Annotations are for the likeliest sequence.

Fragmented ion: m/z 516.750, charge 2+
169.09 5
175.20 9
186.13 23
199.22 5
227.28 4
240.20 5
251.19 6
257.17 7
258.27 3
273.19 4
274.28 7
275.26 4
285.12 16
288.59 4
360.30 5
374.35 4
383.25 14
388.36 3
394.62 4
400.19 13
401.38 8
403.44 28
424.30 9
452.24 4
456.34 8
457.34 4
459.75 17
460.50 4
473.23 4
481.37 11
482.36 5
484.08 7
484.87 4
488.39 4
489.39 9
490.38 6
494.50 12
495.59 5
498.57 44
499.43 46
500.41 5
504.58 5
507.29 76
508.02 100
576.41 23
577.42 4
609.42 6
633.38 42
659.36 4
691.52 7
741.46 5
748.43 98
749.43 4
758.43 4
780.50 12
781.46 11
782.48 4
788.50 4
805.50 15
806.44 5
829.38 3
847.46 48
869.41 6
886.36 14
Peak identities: 275.26 = y2+ | 374.35 = y3+ | 489.39 = y4+ | 576.41 = y5+ | 633.38 = y6+ | 748.43 = y7+ | 847.46 = y8+ | 424.30 = y8++ | 481.37 = y9++ | 186.13 = b2+ | 285.12 = b3+ | 400.19 = b4+ | 659.36 = b7+ | 758.43 = b8+ | 886.36 = b9+ | 829.38 = y8-H2O+ | 169.09 = b2-NH3+ | 383.25 = b4-NH3+ | 869.41 = b9-NH3+ | 508.02 = prec-H2O++ | 577.42 = y5+ iso1 | 749.43 = y7+ iso1
Proposed sequence: ANVDGSDVQK (very strong)
Elemental formula: C41H69N13O18
Monoisotopic mass: 1031.4884 Da
Explained intensity: 52%
From protein: Low-density lipoprotein receptor-related protein 4 (CGI_10018781, K1QV93)
Location: 633-642
Organism: Magallana gigas
Order not fixed by the main ion series: none

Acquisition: The sample was prepared from Magallana gigas. Experimental condition: material: gill mitochondria. Enzymatic digestion was performed using trypsin. Which fragmentation method? CID. Fragment m/z values are accurate only to about 0.5.